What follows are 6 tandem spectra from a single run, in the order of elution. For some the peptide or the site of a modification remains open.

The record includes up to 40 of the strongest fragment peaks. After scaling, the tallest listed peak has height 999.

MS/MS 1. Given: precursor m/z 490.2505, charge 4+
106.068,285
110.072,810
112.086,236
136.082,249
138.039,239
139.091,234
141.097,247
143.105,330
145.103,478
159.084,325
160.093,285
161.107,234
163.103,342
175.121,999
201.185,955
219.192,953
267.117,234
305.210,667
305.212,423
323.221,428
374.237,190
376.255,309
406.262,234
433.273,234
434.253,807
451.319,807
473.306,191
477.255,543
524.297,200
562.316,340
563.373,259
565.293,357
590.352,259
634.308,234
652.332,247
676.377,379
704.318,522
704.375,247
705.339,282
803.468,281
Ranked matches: no reliable match

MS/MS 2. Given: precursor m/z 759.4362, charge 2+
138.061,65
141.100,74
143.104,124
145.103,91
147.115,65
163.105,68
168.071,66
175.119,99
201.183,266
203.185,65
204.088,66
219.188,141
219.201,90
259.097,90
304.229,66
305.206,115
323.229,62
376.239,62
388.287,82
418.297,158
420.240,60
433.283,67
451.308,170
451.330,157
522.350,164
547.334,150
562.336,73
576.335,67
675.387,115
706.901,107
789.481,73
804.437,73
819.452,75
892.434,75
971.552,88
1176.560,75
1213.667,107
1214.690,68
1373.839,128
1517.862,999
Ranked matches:
1) [iTRAQ8plex]-LEGALLEAIER (fair)
Annotation:
175.119	y1
971.552	y9
418.297	b1
547.334	b2

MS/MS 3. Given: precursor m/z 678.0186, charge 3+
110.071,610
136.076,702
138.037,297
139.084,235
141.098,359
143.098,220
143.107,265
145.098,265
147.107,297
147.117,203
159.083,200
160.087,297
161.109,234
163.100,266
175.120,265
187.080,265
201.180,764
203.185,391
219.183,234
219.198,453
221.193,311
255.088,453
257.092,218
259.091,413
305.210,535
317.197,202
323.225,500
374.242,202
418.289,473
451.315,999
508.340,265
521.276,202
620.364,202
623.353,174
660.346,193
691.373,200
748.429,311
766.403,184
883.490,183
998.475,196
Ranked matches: not identified

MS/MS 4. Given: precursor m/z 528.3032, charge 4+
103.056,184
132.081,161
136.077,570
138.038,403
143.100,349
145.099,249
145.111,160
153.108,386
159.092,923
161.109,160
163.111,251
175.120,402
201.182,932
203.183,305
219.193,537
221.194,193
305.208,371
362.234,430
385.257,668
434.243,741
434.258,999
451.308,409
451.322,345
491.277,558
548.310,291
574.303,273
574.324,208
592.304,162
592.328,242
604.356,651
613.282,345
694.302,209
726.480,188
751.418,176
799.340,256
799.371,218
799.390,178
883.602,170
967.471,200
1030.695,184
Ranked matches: no reliable match

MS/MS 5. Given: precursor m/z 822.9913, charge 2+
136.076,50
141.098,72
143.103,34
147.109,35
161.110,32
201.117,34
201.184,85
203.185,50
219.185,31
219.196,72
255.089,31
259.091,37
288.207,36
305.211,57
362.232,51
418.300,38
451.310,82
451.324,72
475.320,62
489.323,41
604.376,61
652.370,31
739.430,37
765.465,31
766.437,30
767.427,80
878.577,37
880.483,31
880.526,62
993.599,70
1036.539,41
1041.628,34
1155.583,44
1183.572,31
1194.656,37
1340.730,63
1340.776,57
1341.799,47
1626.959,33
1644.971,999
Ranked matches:
1) [iTRAQ8plex]-GLEYLISNK[iTRAQ8plex] (good)
Chemical formula: C61[13C]14H125N17[15N]2O21
Mass error: -1.7 ppm
Matched intensity: 22%
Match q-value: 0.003
Annotation:
451.324	y1
765.465	y4
878.577	y5
1041.628	y6
362.232	b1
475.320	b2
767.427	b4
993.599	b6
1194.656	b8
739.430	a4
136.076	immonium Y
305.211	tag ion

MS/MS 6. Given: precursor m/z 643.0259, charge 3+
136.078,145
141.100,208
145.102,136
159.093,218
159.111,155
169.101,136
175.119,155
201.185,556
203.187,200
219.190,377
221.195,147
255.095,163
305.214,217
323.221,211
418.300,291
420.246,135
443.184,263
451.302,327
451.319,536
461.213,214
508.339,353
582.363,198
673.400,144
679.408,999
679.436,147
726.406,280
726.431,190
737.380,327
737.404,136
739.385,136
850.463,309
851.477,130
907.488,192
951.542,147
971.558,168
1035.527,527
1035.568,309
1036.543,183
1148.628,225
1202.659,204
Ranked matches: unassigned
Part of the spectrum fits: [iTRAQ8plex]-LM[Oxidation]GDLGQIVPMK[iTRAQ8plex], charge 3, m/z 642.69; its peaks: y1 451.319, y2 582.363, y3 679.408, b4 737.380, b5 850.463, b6 907.488, b8 1148.628

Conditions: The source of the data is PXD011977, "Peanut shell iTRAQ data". The sample is from Arachis hypogaea. Sample details: run type: fraction series; material: shell; extract: high-pH reversed-phase peptide fraction; itraq channels: mixed treatment conditions. The peptides come from proteins digested with trypsin. Tandem mass spectra were obtained on TripleTOF 5600.